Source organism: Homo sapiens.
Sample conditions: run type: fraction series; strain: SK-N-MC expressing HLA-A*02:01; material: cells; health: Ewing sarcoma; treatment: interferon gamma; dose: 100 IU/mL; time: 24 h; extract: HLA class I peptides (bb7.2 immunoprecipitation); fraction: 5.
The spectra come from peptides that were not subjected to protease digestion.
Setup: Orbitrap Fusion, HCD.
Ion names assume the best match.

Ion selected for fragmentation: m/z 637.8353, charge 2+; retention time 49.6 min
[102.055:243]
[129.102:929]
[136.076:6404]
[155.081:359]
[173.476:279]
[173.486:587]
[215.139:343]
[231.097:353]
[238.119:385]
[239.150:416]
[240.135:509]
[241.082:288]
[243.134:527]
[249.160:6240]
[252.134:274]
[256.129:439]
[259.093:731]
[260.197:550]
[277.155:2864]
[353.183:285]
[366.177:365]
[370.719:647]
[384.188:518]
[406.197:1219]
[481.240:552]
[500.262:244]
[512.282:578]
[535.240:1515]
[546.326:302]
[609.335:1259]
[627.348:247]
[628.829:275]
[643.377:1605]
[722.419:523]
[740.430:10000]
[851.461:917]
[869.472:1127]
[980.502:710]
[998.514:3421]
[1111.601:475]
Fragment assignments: 260.197 y_2 +KL, 546.326 y_5 +GTQ, 643.377 y_6 +P, 740.430 y_7 +P, 370.719 y_7++, 869.472 y_8 +E, 998.514 y_9 +E, 1111.601 y_10 +L, 277.155 b_2 +YL, 406.197 b_3 +E, 535.240 b_4 +E, 722.419 y_7-H2O, 851.461 y_8-H2O, 980.502 y_9-H2O, 249.160 a_2, 628.829 parent-H2O++, 155.081 internal PG, 215.139 internal LE-CO, 231.097 internal EE-CO, 238.119 internal PGT-H2O, 241.082 internal EE-H2O, 243.134 internal LE, 252.134 internal PPG, 256.129 internal PGT, 259.093 internal EE, 353.183 internal PPGT, 384.188 internal PGTQ, 481.240 internal PPGTQ, 512.282 internal PGTQK, 609.335 internal PPGTQK, 102.055 imm(E), 136.076 imm(Y)
Peptide: YLEEPPGTQKL - 99%
Modified residues: none
Molecular formula: C58H91N13O19
Error: +0.5 ppm
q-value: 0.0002
Order not shown by the fragments: G7-Q9, K10-L11